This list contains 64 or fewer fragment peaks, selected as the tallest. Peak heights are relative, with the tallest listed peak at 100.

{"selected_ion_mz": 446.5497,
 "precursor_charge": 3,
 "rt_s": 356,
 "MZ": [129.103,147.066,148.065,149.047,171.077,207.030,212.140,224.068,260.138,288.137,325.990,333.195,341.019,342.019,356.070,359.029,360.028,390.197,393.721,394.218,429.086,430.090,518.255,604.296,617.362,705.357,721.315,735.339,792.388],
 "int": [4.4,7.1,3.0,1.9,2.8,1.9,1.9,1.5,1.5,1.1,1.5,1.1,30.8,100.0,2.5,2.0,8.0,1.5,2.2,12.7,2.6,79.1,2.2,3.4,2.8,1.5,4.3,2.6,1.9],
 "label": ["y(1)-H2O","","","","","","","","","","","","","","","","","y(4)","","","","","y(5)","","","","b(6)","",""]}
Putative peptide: KFNDSEVQGDAK, 90%
PTMs: none; Theoretical neutral mass: 1336.6259 Da; Share of listed intensity explained: 4%; Bonds covered: 3 of 11; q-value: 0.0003; Observed mass: 1336.627 Da; Stretches of unproven order: K1-E6, G9-K12

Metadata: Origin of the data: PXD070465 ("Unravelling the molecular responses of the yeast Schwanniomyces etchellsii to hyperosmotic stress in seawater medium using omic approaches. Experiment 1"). Sample details: organism: Schwanniomyces etchellsii; strain: CECT 11406; material: yeast cells. Proteolysis: trypsin. Acquisition instrument: TripleTOF 6600+.